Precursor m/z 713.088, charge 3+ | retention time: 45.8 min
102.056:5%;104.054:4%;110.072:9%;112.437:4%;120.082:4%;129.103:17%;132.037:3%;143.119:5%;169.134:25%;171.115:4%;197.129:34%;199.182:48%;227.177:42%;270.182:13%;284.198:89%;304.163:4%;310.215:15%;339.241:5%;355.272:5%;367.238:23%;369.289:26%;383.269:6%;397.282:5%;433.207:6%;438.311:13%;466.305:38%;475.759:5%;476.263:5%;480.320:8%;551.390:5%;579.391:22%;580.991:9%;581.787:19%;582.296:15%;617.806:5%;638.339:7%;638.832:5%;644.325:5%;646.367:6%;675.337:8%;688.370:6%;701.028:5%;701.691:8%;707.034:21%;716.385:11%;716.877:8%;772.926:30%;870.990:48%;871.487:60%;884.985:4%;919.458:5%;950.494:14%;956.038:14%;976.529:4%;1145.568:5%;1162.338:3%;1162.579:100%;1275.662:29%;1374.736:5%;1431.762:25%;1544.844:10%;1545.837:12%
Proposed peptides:
1. ILGLPVLGVIPDFKLEERE (firm, 99%)
Formula: C100H165N23O28
Bond coverage: 12 of 18
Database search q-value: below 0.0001
Protein match: Capsular polysaccharide biosynthesis protein (DEACI_2067, A0A8S0X1I8)
Position in protein: 217-235
Order not fixed by the main ion series: P5-V6, P11-D12, F13-K14, L15-E16, R18-E19
Assigned peaks:
304.163 y2
433.207 y3
675.337 y5
950.494 y7
475.759 y7(2+)
1162.579 y9
581.787 y9(2+)
1275.662 y10
638.339 y10(2+)
1374.736 y11
1431.762 y12
716.385 y12(2+)
1544.844 y13
772.926 y13(2+)
870.990 y15(2+)
956.038 y17(2+)
227.177 b2
284.198 b3
397.282 b4
1145.568 y9-NH3
199.182 a2
369.289 a4
143.119 internal LG-CO
169.134 internal PV-CO
171.115 internal LG
197.129 internal PV
270.182 internal VLG
310.215 internal LPV
367.238 internal GLPV
383.269 internal LGVI
466.305 internal PVLGV
579.391 internal PVLGVI
102.056 imm. E
120.082 imm. F
476.263 y7(2+) M+1
871.487 y15(2+) M+1
1545.837 y13 M+1

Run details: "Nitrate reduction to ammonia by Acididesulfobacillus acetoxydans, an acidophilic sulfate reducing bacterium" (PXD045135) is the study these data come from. The sample comes from Acididesulfobacillus acetoxydans. Sample conditions: strain: DSM 29876; material: cells; medium: anoxic basal medium with glycerol and yeast extract; time: mid-exponential phase; treatment: nitrate as electron acceptor (20 mM nitrate). Proteolysis: trypsin. Data were collected with HCD fragmentation on Orbitrap Exploris 480.